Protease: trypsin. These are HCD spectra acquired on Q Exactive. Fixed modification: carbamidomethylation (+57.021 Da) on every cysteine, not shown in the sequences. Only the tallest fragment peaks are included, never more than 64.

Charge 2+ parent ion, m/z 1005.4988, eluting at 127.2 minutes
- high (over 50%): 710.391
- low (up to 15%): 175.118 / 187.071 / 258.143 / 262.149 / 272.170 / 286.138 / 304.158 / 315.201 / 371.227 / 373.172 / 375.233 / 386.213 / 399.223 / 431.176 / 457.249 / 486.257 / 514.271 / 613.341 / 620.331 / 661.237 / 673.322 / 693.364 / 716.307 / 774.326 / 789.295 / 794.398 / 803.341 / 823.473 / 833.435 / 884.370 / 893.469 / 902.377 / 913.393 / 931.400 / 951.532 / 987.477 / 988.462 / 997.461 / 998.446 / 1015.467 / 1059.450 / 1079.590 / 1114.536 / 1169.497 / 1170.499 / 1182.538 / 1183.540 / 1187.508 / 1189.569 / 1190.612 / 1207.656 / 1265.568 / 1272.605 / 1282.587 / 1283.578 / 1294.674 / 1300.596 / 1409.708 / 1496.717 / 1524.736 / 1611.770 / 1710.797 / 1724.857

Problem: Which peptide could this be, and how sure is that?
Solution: GEVLSDDSQQQIPVGANPR
Match probability: 99%

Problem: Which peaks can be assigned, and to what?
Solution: 710.391 [y7], 514.271 [y5], 286.138 [b3], 823.473 [y8], 272.170 [y2], 1300.596 [b12], 1611.770 [y15], 386.213 [y3], 951.532 [y9], 1079.590 [y10], 1187.508 [b11], 1283.578 [b12-17], 1524.736 [y14], 1294.674 [y12], 1282.587 [b12-18], 187.071 [b2], 1409.708 [y13], 1059.450 [b10], 1207.656 [y11], 175.118 [y1], 1170.499 [b11-18 iso1], 399.223 [b4], 457.249 [y4], 931.400 [b9], 1169.497 [b11-18], 613.341 [y6], 486.257 [b5], 1190.612 [y11-17], 803.341 [b8], 1724.857 [y16], 913.393 [b9-18], 716.307 [b7], 431.176 [internal-LSDD], 258.143 [a3], 371.227 [a4], 1496.717 [b14], 1272.605 [a12], 693.364 [y7-17]

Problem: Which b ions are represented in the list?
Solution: b2, b3, b4, b5, b7, b8, b9, b10, b11, b12 and b14.

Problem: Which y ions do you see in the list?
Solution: y1, y2, y3, y4, y5, y6, y7, y8, y9, y10, y11, y12, y13, y14, y15 and y16.